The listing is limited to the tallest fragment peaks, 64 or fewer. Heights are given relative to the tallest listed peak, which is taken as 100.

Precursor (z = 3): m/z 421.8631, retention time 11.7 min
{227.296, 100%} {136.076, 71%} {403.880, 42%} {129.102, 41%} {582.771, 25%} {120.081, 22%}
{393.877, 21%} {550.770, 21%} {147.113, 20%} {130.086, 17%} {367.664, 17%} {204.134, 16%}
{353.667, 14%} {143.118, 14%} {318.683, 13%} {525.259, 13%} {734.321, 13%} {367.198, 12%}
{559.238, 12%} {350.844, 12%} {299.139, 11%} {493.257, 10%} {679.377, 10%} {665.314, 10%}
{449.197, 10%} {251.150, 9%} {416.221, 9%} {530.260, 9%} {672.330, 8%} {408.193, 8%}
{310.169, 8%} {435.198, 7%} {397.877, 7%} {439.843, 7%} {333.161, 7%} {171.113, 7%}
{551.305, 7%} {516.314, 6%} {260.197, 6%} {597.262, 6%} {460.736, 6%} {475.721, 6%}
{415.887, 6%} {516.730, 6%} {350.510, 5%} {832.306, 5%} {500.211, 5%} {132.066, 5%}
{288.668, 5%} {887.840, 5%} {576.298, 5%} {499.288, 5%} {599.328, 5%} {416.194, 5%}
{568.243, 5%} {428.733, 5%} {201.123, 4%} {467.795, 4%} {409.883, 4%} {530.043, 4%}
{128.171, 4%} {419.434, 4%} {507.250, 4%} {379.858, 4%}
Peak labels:
- 129.102: y1-H2O+
- 130.086: y1-NH3+
- 136.076: imm Y
- 147.113: y1+
- 204.134: y2+
- 299.139: b5++
- 350.510: y8+++
- 367.198: y3+
- 367.664: b6++
- 449.197: b7++
- 460.736: y7++
- 500.211: b4+
- 525.259: y8++
- 530.260: y4+
- 559.238: b9++
- 582.771: y9++
- 597.262: b5+
- 734.321: b6+
Leading candidate: [+42.0106]-GDERPHYYGK (99%)
PTMs: acetylation on the N-terminus; Molecular formula: C56H78N16O18; Calculated monoisotopic mass: 1262.5680 Da; Precursor error: -0.4 ppm; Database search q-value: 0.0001; Taxon: Homo sapiens; Observed mass: 1262.567 Da; Order not fixed by the main ion series: none

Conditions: The sample material stems from Homo sapiens. Tissue was pulverised and extracted in RIPA buffer. EVs were isolated by collagenase digestion, size exclusion chromatography and density gradient ultracentrifugation. Digestion used the PreOmics iST kit (Lys-C/trypsin). Label-free LC-MS/MS was run on an Orbitrap Exploris 480. enzyme=trypsin. MS instrument: Orbitrap Exploris 480 | fragmentation: HCD.